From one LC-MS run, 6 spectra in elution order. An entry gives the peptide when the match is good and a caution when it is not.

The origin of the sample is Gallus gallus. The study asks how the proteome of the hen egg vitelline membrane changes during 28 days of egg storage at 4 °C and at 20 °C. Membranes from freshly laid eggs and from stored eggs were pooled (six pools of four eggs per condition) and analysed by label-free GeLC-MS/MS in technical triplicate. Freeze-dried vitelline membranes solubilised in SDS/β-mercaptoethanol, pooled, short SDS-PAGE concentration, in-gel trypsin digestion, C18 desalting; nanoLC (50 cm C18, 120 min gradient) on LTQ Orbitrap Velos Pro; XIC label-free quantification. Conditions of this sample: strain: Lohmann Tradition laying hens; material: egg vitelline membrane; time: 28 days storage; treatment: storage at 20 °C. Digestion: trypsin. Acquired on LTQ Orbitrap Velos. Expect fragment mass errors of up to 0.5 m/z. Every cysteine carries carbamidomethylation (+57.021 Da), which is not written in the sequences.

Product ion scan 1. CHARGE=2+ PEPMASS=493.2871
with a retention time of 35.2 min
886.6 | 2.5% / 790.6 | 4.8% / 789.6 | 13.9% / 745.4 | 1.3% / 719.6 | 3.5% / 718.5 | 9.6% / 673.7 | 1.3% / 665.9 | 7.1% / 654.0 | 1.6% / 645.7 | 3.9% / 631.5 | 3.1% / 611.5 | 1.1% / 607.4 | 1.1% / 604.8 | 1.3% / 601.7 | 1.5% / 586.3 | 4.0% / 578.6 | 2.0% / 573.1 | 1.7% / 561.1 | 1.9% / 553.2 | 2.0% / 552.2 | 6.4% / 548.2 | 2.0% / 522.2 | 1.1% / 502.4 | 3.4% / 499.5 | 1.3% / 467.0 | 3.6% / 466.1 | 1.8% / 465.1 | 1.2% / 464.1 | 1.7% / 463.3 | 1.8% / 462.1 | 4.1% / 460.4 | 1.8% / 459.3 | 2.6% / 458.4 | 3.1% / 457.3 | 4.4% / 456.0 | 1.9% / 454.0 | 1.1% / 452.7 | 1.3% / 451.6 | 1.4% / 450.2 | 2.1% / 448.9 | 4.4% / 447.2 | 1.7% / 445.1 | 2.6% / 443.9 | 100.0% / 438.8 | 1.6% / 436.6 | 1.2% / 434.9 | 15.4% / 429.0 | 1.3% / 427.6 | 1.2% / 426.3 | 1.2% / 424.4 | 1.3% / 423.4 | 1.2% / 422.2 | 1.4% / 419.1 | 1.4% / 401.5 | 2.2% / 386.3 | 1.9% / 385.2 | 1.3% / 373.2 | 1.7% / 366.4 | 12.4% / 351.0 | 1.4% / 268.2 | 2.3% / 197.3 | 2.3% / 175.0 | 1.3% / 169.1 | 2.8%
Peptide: VPASETILR
Confidence: 0.95
Alternatives: none
Molecular formula: C43H76N12O14
Precursor error: -0.8 ppm
Interpreted peaks:
443.9	y(8)²⁺
434.9	y(8)-H2O²⁺
789.6	y(7)
718.5	y(6)
790.6	y(7)+i
719.6	y(6)+i
502.4	y(4)
631.5	y(5)
886.6	y(8)
268.2	b(3)
197.3	b(2)
401.5	y(3)

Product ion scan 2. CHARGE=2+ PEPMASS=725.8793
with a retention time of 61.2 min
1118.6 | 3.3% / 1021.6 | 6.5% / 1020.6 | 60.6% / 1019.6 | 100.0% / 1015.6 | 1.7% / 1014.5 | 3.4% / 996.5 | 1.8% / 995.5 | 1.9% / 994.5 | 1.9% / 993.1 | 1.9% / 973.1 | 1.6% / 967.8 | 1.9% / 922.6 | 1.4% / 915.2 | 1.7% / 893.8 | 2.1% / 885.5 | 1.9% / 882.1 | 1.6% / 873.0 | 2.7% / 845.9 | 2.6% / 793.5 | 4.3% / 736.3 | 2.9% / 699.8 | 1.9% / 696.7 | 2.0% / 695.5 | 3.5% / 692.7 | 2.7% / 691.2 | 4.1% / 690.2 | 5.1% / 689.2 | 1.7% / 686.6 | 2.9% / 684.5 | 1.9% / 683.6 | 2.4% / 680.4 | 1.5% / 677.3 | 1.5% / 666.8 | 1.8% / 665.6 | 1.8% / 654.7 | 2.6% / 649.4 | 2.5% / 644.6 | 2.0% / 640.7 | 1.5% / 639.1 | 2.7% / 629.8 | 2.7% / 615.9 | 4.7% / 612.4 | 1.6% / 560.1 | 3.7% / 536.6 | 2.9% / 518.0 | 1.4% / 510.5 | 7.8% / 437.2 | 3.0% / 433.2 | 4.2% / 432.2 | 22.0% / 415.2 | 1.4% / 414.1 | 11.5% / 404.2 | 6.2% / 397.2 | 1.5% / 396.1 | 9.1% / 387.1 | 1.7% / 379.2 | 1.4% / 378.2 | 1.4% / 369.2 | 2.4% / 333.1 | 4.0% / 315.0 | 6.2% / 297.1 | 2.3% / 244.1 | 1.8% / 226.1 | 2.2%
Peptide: SSSAVPEGSLVYVR
Confidence: 0.99
Alternatives: none
Molecular formula: C63H103N17O22
Precursor error: -1.6 ppm
Interpreted peaks:
1019.6	y(9)
1020.6	y(9)+i
432.2	b(5)
414.1	b(5)-H2O
510.5	y(9)²⁺
404.2	a(5)
315.0	b(4)-H2O
793.5	y(7)
433.2	b(5)+i
333.1	b(4)
1014.5	b(11)
1118.6	y(10)
437.2	y(3)
736.3	y(6)
649.4	y(5)
1015.6	b(11)+i
415.2	b(5)-H2O+i

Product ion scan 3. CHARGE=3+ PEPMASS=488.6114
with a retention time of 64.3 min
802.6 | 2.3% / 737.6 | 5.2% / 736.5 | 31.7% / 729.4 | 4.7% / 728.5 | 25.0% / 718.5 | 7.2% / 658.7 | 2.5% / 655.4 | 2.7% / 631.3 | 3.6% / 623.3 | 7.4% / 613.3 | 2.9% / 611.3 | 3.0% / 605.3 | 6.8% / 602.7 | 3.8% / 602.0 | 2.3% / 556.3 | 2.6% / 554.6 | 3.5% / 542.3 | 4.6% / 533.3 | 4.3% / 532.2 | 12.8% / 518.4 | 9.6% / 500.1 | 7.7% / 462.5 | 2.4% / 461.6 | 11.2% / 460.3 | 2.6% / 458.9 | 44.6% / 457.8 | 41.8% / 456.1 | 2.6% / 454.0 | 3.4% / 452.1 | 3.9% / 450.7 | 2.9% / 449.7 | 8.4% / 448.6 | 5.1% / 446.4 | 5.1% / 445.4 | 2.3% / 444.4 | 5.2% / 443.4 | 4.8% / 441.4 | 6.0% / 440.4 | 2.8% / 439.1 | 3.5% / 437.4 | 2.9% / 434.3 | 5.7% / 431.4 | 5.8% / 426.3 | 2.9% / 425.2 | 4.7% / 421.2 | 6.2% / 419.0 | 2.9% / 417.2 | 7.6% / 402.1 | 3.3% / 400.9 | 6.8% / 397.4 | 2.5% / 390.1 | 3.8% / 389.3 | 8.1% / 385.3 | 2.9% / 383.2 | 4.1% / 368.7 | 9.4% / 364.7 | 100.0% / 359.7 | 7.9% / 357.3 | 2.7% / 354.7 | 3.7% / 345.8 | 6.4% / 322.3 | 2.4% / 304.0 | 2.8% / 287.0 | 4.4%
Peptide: THIGITIPIGAEGGK
Confidence: 0.99
Alternatives: none
Molecular formula: C65H110N18O20
Precursor error: -1.4 ppm
Interpreted peaks:
364.7	y(8)²⁺
736.5	b(7)
728.5	y(8)
461.6	y(5)
518.4	y(6)
368.7	b(7)²⁺
737.6	b(7)+i
729.4	y(8)+i
462.5	y(5)+i

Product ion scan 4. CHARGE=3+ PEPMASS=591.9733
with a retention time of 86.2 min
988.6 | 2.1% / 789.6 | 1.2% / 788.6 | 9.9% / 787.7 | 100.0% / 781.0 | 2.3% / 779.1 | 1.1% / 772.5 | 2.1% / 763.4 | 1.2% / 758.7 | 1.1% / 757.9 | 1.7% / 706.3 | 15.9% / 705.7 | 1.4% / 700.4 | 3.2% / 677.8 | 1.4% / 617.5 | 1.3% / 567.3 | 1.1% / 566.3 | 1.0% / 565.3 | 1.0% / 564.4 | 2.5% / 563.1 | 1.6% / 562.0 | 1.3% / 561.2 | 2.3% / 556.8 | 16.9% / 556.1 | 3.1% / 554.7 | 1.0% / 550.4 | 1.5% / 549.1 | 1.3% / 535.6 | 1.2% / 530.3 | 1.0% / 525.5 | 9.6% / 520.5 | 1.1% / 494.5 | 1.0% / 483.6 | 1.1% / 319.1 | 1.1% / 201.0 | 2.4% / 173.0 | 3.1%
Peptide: SIYGEKFADENFILK
Confidence: 0.99
Alternatives: none
Molecular formula: C83H124N18O25
Precursor error: -0.2 ppm
Interpreted peaks:
787.7	y(13)²⁺
706.3	y(12)²⁺
525.5	y(13)³⁺
173.0	a(2)
201.0	b(2)

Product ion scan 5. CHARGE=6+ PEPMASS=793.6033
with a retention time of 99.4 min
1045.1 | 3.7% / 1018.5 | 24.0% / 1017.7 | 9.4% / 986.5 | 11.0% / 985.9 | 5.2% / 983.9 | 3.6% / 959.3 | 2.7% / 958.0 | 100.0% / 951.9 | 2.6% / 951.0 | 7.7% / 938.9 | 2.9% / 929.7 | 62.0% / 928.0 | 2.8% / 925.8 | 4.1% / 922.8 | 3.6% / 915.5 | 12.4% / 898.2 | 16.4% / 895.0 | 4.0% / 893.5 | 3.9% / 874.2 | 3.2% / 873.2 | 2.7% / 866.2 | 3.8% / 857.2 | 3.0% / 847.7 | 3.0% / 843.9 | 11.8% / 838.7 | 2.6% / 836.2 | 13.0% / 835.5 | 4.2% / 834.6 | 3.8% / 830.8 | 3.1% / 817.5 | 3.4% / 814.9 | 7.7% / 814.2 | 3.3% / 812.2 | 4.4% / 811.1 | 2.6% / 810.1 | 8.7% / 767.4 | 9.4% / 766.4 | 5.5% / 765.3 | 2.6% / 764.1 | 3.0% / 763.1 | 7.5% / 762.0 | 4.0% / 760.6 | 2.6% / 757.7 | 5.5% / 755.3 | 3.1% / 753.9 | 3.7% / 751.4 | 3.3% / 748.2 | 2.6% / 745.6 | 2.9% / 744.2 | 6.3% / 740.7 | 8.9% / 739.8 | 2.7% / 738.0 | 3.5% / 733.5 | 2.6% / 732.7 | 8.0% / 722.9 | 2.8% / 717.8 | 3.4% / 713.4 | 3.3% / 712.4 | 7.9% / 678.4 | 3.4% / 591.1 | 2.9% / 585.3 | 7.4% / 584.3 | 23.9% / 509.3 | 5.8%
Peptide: unknown

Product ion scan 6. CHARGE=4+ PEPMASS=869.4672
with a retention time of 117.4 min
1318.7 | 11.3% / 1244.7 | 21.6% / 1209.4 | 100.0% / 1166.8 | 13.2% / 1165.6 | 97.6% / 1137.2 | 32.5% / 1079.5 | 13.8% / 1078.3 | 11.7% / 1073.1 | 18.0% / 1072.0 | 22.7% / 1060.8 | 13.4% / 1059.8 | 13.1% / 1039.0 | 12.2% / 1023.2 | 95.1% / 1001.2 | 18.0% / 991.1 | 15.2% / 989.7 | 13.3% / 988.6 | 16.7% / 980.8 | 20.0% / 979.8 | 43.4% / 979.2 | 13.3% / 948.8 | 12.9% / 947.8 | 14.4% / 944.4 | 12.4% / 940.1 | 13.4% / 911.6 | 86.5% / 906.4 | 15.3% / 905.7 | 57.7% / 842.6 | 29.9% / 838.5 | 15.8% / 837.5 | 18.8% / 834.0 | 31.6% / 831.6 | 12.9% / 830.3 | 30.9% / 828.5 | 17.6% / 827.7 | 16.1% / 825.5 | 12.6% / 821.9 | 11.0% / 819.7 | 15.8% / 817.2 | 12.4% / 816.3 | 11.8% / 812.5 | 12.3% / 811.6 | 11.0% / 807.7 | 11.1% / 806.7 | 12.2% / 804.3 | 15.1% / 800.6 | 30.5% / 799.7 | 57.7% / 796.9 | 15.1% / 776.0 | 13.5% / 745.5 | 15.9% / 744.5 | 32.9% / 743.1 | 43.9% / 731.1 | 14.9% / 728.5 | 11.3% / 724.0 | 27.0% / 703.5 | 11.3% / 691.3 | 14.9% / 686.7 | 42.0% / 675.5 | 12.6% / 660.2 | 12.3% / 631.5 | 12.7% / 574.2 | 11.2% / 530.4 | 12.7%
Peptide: MKILELPYASGDLSM(+15.99)LVLLPDEVSGLERIEK
Confidence: 0.90
Alternatives: none
Molecular formula: C155H260N36O49S2
Precursor error: -0.1 ppm
Interpreted peaks:
799.7	y(14)²⁺
905.7	y(16)²⁺
743.1	y(13)²⁺
988.6	b(8)
1079.5	y(19)²⁺
979.2	y(17)²⁺
989.7	b(8)+i
530.4	b(9)²⁺
825.5	b(7)
1318.7	b(12)
728.5	b(6)